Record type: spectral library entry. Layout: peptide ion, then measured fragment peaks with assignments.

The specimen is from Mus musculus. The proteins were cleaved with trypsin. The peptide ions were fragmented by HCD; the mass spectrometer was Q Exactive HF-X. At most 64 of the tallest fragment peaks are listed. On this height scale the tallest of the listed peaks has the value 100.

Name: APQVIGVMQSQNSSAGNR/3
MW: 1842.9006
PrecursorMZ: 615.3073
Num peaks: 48
129.102 53
130.087 13
136.076 20
147.113 23
175.119 30 y1
199.180 20
216.098 21 internal QS
226.119 32 internal PQ
248.161 11
260.106 32 internal MQ
282.145 18
297.156 20 b3
325.186 39 internal PQV
346.184 31 y3
368.228 14 a4
381.213 15
396.224 43 b4
417.222 29 y4
418.218 9
438.272 17 internal PQVI
450.270 5
481.316 12 a5
504.252 58 y5
509.308 26 b5
566.330 25 b6
591.284 68 y6
665.398 70 b7
688.304 21 y7-17
705.327 100 y7
729.431 18
770.411 11
796.442 19 b8
816.355 19 y8-17
830.475 19
833.386 29 y8
902.400 8 y9-18
903.393 24 y9-17
920.417 53 y9
929.528 6
1014.437 6
1016.586 12
1017.557 6
1031.449 8 y10-17
1048.482 12 y10
1082.590 6
1122.576 3
1162.485 3 y11-17
1179.516 4 y11
Confidence: near certain, 99%

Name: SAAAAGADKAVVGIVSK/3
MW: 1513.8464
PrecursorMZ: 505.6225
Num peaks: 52
120.081 51
129.102 87 y1-18
131.081 100 a2
136.076 49
147.113 68 y1
159.077 78 b2
201.123 16
230.113 31 b3
234.145 38 y2
288.173 24
299.062 15
301.060 18
312.177 6
317.218 7
329.177 13
333.213 16 y3
417.035 12
418.995 5
449.178 6
488.254 8
496.258 6
497.252 6
503.321 15 y5
572.339 18 y12^2+
607.858 22 y13^2+
643.378 23 y14^2+
665.369 16
678.896 37 y15^2+
748.349 10
760.446 7
761.439 17
772.491 12 y8
792.481 8
805.421 4
809.432 3
814.406 7 b10
821.428 4
823.429 8
871.428 4
900.583 4 y9
911.498 9
913.487 3
955.495 4
956.504 7
965.455 4
1015.614 4 y10
1024.564 2
1025.578 3
1052.577 2
1069.569 3 b13
1144.622 2
1214.709 2 y13
Confidence: near certain, 99%